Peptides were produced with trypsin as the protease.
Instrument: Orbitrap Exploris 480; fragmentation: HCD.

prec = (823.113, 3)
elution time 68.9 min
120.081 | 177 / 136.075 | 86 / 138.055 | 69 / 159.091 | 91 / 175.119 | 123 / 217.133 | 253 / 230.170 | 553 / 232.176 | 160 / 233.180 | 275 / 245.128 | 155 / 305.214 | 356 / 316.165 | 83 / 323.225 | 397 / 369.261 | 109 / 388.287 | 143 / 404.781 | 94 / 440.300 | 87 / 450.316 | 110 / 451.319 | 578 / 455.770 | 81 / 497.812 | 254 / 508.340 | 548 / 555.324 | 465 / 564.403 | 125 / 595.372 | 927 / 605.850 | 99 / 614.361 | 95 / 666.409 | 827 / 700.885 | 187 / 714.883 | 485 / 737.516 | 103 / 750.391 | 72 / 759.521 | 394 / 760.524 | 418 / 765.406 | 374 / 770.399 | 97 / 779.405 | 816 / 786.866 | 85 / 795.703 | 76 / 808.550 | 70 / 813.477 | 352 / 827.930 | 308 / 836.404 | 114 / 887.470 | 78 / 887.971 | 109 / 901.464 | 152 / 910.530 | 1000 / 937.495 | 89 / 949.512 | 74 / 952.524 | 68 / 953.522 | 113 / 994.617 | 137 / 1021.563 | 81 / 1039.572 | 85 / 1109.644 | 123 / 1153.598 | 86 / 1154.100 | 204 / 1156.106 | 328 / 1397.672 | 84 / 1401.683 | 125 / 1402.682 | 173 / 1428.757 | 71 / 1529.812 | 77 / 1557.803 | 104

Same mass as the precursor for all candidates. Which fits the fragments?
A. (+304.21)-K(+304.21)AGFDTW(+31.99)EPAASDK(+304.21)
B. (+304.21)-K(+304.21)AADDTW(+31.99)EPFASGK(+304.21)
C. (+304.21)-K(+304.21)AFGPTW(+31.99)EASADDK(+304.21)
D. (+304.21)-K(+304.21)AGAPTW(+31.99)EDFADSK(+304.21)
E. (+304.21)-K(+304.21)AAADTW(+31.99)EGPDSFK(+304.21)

B, i.e. (+304.21)-K(+304.21)AADDTW(+31.99)EPFASGK(+304.21). The matched b and y ions number 6 for A, 24 for B, 5 for C, 5 for D and 7 for E.

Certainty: probable
Peaks accounted for: 910.530 is y6+ | 595.372 is y3+ | 666.409 is y4+ | 779.405 is b8++ | 451.319 is y1+ | 508.340 is y2+ | 714.883 is b7++ | 555.324 is b5++ | 305.214 is intact tag | 813.477 is y5+ | 827.930 is b9++ | 497.812 is b4++ | 217.133 is internal PF-CO | 120.081 is imm. F | 245.128 is internal PF | 901.464 is b10++ | 994.617 is b4+ | 1109.644 is b5+ | 369.261 is b1++ | 1557.803 is b8+ | 737.516 is b1+ | 605.850 is b6++ | 770.399 is b8-H2O++ | 404.781 is b2++ | 159.091 is imm. W | 440.300 is b3++ | 1039.572 is y7+ | 316.165 is internal PFA | 455.770 is y6++ | 1021.563 is y7-H2O+ | 1529.812 is a8+ | 1428.757 is b7+ | 808.550 is b2+